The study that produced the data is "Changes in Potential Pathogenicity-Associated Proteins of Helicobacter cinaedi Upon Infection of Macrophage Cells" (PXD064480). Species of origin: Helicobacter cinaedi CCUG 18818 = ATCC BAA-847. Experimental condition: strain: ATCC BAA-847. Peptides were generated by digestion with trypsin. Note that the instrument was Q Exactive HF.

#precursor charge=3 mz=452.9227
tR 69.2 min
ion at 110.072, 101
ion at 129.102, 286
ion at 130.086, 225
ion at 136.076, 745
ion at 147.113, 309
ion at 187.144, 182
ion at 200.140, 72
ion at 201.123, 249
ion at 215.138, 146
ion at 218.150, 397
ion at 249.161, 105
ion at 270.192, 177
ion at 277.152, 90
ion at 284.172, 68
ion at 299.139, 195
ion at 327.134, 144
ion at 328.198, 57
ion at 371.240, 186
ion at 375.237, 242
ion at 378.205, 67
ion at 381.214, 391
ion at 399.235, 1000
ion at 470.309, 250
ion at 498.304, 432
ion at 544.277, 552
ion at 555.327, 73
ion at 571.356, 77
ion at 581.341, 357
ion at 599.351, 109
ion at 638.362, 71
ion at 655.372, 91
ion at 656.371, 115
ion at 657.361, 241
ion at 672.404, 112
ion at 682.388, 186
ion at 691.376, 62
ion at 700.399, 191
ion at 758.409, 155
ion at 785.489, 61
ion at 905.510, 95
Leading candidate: RLEVTTLYYAK (high, 99%)
Mods: none
Calculated mass: 1355.7449 Da
Precursor error: +1.0 ppm
Matched intensity: 88%
Bond coverage: 9 of 10
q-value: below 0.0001
Protein match: Small ribosomal subunit protein uS8 (rpsH, A0AAI8MI02)
Location: 20-30
Protein's organism: Helicobacter cinaedi
Labelled peaks: 399.235 = b3, 136.076 = Y immonium, 544.277 = y4, 498.304 = b4, 218.150 = y2, 381.214 = y3, 581.341 = b5-H2O, 147.113 = y1, 129.102 = y1-H2O, 470.309 = a4, 201.123 = y2-NH3, 657.361 = y5, 130.086 = y1-NH3, 299.139 = int(YY-CO), 700.399 = b6, 371.240 = a3, 682.388 = b6-H2O, 187.144 = int(TL-CO), 270.192 = b2, 758.409 = y6, 215.138 = int(TL), 327.134 = int(YY), 672.404 = a6, 599.351 = b5, 249.161 = int(LY-CO), 277.152 = int(LY), 571.356 = a5, 200.140 = y2-H2O, 378.205 = int(TLY)